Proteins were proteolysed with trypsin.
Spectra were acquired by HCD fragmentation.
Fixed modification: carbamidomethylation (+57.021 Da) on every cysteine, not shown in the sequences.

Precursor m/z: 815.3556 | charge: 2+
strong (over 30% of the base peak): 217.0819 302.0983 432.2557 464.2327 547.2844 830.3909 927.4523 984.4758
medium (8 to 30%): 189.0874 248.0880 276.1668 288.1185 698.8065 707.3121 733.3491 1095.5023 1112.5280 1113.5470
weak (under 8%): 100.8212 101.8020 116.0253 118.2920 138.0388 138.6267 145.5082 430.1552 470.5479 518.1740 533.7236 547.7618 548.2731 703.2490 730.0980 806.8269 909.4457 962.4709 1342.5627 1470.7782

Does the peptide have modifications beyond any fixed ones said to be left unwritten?
Modified: yes (deamidation on N4).

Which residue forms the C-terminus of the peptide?
Arginine (R).

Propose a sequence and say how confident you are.
SEAN(deam)DQGPPGEDGVTR 0.99

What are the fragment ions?
276.1668 → y2
432.2557 → y4
547.2844 → y5
733.3491 → y7
830.3909 → y8
927.4523 → y9
464.2327 → y9 2+
984.4758 → y10
1112.5280 → y11
1342.5627 → y13
707.3121 → y14 2+
217.0819 → b2
288.1185 → b3
518.1740 → b5
703.2490 → b7
909.4457 → y9-H2O
1095.5023 → y11-NH3
547.7618 → y11-H2O 2+
698.8065 → y14-NH3 2+
189.0874 → a2
806.8269 → prec-NH3 2+
302.0983 → int. AN(deam)D
430.1552 → int. AN(deam)DQ

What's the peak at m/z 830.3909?
Ion: y8. m/z: 830.3909. Corresponds to the last 8 residues (PGEDGVTR), charge 1+.